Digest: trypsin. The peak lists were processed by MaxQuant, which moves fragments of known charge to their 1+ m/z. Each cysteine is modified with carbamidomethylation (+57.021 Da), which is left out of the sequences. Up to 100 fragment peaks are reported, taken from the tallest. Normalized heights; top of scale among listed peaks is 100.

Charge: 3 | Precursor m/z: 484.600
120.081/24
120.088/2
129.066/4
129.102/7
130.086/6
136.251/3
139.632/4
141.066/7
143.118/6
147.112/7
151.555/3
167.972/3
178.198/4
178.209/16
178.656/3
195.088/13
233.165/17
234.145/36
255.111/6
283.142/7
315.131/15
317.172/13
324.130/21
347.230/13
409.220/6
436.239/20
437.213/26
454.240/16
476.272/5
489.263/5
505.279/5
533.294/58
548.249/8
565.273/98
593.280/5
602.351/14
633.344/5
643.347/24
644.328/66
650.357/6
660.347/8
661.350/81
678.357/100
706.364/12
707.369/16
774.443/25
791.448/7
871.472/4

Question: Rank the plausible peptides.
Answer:
#1 GHELQLLQGELSK [very high, 99%]

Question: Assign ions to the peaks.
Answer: 129.10 (y1-H2O), 130.09 (y1-NH3), 147.11 (y1), 195.09 (b2), 234.15 (y2), 283.14 (b5++), 315.13 (int. QGE), 324.13 (b3), 347.23 (y3), 409.22 (a4), 437.21 (b4), 476.27 (y4), 533.29 (y5), 548.25 (b5-NH3), 565.27 (b5), 643.35 (y6-H2O), 644.33 (y6-NH3), 660.35 (b6-H2O), 661.35 (y6), 678.36 (b6), 774.44 (y7), 791.45 (b7)

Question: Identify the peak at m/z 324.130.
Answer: The peak at m/z 324.130 is b3: the first 3 residues (GHE), charge 1+.

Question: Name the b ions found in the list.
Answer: b2, b3, b4, b5, b6 and b7.

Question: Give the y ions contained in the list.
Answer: y1, y2, y3, y4, y5, y6 and y7.

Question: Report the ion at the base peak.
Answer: m/z 678.357 = b6; the first 6 residues (GHELQL), charge 1+.